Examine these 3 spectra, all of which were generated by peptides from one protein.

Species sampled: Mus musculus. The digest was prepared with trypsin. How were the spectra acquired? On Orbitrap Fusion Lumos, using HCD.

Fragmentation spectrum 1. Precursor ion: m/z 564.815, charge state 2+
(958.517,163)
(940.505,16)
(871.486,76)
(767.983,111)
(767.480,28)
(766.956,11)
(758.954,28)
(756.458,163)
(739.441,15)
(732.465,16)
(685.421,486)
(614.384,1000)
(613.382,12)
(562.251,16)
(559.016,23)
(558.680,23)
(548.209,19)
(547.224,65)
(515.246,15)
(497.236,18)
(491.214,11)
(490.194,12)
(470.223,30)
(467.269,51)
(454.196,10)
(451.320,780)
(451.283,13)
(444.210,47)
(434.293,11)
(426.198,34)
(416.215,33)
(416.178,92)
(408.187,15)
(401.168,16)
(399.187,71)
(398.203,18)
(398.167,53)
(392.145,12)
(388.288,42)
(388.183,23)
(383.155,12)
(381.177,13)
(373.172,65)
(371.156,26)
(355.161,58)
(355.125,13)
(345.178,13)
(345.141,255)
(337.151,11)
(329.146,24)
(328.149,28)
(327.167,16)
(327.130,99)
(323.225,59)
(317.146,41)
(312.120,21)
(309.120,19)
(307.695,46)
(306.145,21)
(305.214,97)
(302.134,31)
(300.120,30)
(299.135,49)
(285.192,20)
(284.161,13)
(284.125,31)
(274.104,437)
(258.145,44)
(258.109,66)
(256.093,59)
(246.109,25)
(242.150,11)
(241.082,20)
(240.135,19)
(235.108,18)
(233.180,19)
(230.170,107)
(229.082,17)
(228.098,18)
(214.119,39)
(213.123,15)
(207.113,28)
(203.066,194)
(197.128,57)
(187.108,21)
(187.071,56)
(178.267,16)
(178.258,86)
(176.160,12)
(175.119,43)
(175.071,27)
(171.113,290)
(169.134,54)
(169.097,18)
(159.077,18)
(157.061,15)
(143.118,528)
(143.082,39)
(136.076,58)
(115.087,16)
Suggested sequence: AVSDAAYK(+304.21), 0.99
Annotated peaks:
614.384,y2
451.320,y1
143.118,a2
685.421,y3
274.104,int(SDA)
171.113,b2
345.141,int(SDAA)
203.066,int(SD)
958.517,y6
756.458,y4
305.214,tag ion
871.486,y5
258.109,int(DAA)
373.172,b4
256.093,int(SDA-H2O)
136.076,imm. Y
355.161,b4-H2O
187.071,int(DA)
444.210,b5
258.145,b3
143.082,int(AA)
426.198,b5-H2O
416.215,a5
284.125,int(VSD-H2O)
302.134,int(VSD)
207.113,int(AY-CO)
175.071,int(SD-CO)
306.145,int(AAY)
187.108,int(VS)
240.135,b3-H2O
159.077,int(DA-CO)
497.236,b6-H2O
235.108,int(AY)
169.097,int(VS-H2O)
115.087,int(AA-CO)
940.505,y6-H2O
515.246,b6
345.178,a4
434.293,y1-NH3

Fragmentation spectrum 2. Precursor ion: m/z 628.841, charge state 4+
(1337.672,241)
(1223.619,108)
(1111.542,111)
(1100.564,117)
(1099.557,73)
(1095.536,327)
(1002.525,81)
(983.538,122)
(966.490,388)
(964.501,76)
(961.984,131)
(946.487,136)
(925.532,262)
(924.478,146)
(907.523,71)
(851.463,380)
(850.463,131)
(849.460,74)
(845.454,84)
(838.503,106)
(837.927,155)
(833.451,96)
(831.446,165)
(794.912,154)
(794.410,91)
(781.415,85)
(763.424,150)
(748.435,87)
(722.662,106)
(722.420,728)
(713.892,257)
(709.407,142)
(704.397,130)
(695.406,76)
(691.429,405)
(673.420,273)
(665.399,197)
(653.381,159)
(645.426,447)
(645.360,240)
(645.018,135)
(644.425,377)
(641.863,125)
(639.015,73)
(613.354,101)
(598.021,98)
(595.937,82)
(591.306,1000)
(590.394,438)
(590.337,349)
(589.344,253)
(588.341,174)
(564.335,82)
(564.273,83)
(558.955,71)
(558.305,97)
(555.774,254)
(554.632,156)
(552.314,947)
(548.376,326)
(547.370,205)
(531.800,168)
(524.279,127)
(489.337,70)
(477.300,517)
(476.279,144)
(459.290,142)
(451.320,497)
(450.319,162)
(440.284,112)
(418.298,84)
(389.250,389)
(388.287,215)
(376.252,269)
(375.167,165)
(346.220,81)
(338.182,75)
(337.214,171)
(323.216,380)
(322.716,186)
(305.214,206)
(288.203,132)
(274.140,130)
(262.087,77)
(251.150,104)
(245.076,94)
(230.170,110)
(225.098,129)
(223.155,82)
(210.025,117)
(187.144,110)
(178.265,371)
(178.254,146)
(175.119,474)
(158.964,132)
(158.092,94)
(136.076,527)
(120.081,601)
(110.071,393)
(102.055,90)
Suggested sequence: ATLTFSHLNK(+304.21)EDEGLYTIR, 0.98
Annotated peaks:
552.314,y4
722.420,y6
120.081,imm. F
136.076,imm. Y
175.119,y1
110.071,imm. H
389.250,y3
966.490,y8
851.463,y7
1095.536,y9
305.214,tag ion
665.399,y5
831.446,b12++
554.632,b12+++
924.478,b14++
709.407,b10++
288.203,y2
833.451,y7-H2O
158.092,y1-NH3
102.055,imm. E
338.182,int(SHL)

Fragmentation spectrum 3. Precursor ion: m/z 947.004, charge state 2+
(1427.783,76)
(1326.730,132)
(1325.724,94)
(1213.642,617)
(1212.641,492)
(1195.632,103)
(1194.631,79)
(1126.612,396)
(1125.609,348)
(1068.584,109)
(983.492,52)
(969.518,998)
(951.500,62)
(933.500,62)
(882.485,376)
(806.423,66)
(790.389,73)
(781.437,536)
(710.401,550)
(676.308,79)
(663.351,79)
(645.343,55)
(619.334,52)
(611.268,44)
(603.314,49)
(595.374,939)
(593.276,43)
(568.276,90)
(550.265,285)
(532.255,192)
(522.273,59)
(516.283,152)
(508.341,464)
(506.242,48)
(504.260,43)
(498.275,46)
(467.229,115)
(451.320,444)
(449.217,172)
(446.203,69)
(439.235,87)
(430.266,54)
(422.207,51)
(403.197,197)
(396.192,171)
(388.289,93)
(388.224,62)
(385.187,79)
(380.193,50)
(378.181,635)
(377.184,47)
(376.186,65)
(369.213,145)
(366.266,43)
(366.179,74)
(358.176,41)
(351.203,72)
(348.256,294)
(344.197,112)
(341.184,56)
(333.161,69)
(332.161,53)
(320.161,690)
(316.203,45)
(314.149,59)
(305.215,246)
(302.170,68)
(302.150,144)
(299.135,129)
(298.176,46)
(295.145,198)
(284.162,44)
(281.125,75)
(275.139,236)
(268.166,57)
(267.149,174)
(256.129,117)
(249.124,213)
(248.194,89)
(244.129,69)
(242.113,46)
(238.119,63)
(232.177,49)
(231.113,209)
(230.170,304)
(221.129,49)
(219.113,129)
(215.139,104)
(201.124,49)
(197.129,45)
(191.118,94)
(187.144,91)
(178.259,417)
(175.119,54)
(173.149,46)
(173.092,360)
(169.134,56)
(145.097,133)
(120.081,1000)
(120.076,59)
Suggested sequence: TAFFTISGVSTADSGK(+304.21), 0.99
Annotated peaks:
120.081,imm. F
969.518,y7
595.374,y3
320.161,b3
378.181,int(FFT-H2O)
1213.642,y10 M+1
710.401,y4
781.437,y5
1212.641,y10
508.341,y2
451.320,y1
1126.612,y9 M+1
882.485,y6
173.092,b2
1125.609,y9
550.265,b5-H2O
305.215,tag ion
249.124,int(FT)
231.113,int(FT-H2O)
295.145,int(FF)
267.149,int(FF-CO)
449.217,b4-H2O
396.192,int(FFT)
302.150,b3-H2O
145.097,a2
1326.730,y11 M+1
219.113,int(AF)
467.229,b4
1068.584,y8
215.139,int(TI)
1195.632,y10-H2O M+1
1325.724,y11
191.118,int(AF-CO)
187.144,int(TI-CO)
568.276,b5
439.235,a4
663.351,b6-H2O
1194.631,y10-H2O
366.179,int(AFF)
244.129,int(SGV)
302.170,int(TIS)
951.500,y7-H2O
201.124,int(IS)
221.129,int(FT-CO)
197.129,int(TI-H2O)
284.162,int(TIS-H2O)

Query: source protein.
Myomesin-1 (Myom1, Q62234).